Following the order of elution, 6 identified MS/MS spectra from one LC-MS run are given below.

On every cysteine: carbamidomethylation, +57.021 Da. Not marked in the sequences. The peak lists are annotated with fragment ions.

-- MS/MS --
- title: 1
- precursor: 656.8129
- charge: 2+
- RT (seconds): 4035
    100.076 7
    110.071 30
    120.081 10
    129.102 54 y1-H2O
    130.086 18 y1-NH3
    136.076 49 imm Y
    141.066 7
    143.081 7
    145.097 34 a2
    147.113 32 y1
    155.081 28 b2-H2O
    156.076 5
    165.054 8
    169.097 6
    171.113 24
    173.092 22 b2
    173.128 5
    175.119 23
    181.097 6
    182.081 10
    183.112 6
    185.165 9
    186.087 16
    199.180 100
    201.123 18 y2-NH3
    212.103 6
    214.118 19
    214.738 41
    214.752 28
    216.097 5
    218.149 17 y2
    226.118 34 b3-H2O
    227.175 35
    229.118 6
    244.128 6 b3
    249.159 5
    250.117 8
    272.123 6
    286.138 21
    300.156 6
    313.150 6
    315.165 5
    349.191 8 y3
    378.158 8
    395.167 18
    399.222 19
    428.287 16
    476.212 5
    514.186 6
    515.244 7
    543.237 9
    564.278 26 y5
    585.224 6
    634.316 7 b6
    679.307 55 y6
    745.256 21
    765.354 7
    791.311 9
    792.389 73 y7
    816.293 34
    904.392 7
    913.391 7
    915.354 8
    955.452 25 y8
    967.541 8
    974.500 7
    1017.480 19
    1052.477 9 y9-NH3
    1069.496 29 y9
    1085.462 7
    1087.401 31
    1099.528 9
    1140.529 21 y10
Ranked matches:
1. ATANYLN(+0.98)SQMAK, firm, 98%
Chemical formula: C55H89N15O20S

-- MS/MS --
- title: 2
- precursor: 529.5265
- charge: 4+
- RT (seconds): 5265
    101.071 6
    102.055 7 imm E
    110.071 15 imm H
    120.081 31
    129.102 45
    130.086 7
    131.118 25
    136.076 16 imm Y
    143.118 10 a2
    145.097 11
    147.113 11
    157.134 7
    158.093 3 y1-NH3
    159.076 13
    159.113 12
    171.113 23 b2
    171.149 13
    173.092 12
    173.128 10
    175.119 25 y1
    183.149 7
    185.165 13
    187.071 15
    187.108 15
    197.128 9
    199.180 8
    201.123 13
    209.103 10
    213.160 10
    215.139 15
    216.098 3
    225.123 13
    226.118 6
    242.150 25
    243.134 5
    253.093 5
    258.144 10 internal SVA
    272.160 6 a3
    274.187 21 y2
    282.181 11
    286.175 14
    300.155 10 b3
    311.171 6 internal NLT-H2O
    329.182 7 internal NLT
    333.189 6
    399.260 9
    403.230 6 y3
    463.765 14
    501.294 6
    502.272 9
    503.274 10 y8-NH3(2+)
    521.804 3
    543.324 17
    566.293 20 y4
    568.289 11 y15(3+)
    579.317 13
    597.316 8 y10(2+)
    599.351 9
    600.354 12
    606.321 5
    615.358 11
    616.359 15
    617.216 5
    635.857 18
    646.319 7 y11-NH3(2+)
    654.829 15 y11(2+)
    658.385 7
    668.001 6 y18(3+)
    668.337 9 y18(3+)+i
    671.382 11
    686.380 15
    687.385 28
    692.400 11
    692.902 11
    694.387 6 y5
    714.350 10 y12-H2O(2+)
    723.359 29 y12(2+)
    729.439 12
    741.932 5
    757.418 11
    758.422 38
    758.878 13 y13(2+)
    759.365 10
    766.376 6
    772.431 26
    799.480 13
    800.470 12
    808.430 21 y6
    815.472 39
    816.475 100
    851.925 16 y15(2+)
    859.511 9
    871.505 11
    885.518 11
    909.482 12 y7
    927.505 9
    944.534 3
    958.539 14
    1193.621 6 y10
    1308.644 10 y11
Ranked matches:
1. LGEISVAHN(+0.98)GNLTNKYEVR, firm, 99%
Chemical formula: C91H147N27O31

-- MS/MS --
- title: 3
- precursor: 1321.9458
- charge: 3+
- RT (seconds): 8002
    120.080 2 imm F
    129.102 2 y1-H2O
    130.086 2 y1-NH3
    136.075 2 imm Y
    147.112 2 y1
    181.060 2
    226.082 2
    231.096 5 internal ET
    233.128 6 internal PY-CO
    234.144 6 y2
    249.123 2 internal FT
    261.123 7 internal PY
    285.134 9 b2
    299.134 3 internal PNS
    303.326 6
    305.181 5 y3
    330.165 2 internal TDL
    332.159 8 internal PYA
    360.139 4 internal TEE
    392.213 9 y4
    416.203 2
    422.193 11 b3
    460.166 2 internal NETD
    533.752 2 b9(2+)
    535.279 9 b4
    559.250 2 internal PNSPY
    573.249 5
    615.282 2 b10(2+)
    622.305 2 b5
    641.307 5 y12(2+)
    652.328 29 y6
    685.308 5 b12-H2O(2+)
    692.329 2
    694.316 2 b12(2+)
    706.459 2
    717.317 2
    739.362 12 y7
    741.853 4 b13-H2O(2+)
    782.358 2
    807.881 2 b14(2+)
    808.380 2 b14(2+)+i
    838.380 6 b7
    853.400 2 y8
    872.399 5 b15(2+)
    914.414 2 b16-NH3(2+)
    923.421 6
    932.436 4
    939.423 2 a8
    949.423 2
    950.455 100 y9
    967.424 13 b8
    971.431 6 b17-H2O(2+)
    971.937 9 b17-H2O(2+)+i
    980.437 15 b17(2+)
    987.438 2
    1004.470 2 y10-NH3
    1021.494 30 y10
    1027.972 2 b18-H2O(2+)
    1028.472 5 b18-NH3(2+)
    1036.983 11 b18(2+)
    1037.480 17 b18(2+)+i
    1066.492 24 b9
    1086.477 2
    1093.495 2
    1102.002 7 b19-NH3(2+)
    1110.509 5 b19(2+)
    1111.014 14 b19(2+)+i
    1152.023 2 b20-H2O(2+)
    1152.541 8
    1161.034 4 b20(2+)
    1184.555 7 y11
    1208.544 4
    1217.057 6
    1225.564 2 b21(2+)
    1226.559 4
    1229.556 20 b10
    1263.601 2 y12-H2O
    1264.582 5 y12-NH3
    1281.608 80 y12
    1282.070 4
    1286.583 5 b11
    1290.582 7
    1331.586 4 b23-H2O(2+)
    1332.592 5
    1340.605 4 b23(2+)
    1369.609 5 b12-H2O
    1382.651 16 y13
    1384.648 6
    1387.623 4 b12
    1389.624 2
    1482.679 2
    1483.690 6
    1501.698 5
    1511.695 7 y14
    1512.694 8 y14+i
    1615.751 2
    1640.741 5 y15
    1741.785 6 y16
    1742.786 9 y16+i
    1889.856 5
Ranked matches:
1. FHHISTDEVYGTLNETDLFTEETPYAPNSPYSASK as its M+3 isotope, firm, 99%
Chemical formula: C177H254N42O62

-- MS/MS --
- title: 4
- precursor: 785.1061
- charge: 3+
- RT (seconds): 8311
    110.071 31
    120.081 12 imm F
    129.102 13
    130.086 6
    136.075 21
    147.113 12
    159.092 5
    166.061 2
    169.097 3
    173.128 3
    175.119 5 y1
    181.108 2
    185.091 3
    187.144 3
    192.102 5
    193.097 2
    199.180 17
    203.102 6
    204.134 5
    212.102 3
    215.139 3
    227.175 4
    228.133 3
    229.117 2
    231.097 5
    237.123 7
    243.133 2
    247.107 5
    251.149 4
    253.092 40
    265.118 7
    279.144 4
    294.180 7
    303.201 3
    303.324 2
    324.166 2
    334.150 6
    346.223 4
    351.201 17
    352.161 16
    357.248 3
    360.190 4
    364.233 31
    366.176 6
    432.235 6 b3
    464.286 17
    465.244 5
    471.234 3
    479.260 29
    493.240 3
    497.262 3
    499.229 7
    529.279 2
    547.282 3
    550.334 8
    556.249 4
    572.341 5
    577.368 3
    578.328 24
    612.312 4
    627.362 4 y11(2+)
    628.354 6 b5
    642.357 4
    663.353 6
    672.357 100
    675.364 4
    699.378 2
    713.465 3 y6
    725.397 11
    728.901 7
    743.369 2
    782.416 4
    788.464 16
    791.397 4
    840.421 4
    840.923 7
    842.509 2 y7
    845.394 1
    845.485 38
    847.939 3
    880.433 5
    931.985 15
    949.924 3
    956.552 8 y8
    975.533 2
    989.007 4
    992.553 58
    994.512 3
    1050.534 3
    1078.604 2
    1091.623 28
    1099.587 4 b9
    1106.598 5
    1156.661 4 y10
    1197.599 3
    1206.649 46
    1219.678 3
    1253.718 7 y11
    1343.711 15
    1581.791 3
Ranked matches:
1. RFQPVKVDEPSINEALQILR as its M+1 isotope, good, 90%
Chemical formula: C105H174N30O31

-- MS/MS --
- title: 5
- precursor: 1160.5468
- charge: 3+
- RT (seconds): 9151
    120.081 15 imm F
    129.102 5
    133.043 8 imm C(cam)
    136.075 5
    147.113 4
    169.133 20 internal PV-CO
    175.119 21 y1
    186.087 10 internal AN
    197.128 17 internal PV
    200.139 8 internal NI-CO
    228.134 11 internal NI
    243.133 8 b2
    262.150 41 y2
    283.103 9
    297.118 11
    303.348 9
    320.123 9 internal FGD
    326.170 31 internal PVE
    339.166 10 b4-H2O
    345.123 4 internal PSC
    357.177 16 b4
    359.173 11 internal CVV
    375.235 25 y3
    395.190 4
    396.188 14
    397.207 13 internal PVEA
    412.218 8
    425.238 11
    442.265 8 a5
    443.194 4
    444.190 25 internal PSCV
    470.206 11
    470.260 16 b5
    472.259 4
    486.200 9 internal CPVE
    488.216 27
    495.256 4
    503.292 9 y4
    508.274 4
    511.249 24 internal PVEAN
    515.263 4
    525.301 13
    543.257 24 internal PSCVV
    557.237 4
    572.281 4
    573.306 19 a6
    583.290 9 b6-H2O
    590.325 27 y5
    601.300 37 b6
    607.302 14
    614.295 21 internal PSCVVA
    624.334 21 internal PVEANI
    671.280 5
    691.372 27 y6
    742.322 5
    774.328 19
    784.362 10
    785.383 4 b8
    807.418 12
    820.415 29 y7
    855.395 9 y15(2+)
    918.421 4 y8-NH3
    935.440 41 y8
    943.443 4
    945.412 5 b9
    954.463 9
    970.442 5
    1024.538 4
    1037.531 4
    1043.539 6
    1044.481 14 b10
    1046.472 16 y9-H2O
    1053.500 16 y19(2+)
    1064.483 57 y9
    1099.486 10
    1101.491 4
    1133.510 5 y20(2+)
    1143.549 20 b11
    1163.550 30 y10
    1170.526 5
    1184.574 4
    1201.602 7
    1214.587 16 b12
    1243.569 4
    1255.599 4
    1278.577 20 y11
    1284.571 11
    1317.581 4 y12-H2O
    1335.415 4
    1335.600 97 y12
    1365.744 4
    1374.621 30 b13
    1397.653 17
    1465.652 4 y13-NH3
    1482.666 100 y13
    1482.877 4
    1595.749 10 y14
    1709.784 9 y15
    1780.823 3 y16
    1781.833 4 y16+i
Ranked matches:
1. IEGGLMPSCVVACPVEANIFGDVEDETSQISR, good, 85%
Chemical formula: C146H235N39O53S3

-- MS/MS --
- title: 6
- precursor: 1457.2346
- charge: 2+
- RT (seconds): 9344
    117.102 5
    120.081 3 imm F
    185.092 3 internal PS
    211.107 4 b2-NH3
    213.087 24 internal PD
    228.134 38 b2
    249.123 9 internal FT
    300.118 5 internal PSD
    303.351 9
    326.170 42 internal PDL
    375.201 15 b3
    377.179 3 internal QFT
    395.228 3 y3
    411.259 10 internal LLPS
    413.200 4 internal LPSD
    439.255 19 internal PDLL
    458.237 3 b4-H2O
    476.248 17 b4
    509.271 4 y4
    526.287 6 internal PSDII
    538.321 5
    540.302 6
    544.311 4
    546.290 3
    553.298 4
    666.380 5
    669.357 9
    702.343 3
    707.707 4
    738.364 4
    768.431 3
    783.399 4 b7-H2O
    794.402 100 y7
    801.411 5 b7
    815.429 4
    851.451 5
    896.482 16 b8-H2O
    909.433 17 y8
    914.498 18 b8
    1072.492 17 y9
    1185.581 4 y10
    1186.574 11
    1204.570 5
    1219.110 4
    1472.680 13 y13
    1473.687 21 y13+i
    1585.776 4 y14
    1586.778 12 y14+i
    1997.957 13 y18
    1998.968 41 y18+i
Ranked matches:
1. VQFTPDLLPSDIIGTEIYDPSTNTFK as its M+2 isotope, firm, 99%
Chemical formula: C133H203N29O44

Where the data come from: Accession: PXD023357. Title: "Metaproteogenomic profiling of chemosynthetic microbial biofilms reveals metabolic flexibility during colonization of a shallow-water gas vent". The sample: organism: microbial mat metagenome (Epsilon- and Gammaproteobacteria); material: filamentous microbial biofilm; setting: shallow-water marine gas vent, about 3 m depth; extract: total protein, Laemmli buffer and urea, in-gel trypsin digest; method: label-free nanoLC-MS/MS, C18, Q Exactive HF, data-dependent acquisition. Peptides were produced with trypsin as the protease.